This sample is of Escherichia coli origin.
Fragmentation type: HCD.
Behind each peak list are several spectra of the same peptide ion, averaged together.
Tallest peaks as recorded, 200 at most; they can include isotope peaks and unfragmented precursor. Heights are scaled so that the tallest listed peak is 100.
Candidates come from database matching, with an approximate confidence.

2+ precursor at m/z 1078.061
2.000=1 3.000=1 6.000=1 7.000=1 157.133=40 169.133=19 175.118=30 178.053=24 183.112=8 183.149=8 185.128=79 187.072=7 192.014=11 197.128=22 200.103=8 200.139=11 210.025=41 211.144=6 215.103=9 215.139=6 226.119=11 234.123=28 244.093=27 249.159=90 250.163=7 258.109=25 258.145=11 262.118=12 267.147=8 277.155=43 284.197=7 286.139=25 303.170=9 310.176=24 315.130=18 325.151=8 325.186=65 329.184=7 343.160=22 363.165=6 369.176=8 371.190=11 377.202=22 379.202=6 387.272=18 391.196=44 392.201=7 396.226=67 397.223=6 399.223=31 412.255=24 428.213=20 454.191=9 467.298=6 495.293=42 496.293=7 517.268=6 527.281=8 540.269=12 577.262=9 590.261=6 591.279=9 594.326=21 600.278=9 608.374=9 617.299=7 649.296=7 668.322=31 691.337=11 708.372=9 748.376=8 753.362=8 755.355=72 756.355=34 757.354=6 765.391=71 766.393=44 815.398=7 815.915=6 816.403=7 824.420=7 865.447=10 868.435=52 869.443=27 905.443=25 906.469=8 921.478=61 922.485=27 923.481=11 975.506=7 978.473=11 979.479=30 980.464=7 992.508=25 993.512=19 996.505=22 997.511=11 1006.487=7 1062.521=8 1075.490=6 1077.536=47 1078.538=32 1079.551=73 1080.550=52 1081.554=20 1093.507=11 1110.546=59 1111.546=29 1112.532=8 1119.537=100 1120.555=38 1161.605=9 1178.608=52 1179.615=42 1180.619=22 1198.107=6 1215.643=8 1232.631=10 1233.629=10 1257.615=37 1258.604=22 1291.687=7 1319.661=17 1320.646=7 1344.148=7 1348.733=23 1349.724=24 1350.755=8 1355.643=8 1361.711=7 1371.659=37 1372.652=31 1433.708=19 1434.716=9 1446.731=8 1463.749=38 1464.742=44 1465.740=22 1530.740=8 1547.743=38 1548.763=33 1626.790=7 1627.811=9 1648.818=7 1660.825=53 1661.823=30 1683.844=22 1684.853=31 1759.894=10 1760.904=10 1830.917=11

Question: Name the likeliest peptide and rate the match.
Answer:
  PVQAVINNSLPNYNEDVLR - firm, 99%

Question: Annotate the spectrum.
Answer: 169.133 = a2, 175.118 = y1, 197.128 = b2, 284.197 = AVI internal, 325.186 = b3, 379.202 = b4-NH3, 387.272 = y3, 396.226 = b4, 397.223 = b4+i, 412.255 = QAVI internal, 467.298 = a5, 495.293 = b5, 496.293 = b5+i, 608.374 = b6, 906.469 = b9-NH3, 1119.537 = y9, 1120.555 = y9+i, 1232.631 = y10, 1233.629 = y10+i, 1319.661 = y11, 1320.646 = y11+i, 1433.708 = y12, 1434.716 = y12+i, 1530.740 = y13-NH3, 1547.743 = y13, 1548.763 = y13+i, 1660.825 = y14, 1661.823 = y14+i, 1759.894 = y15, 1760.904 = y15+i, 1830.917 = y16

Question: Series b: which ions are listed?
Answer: b2, b3, b4, b5 and b6.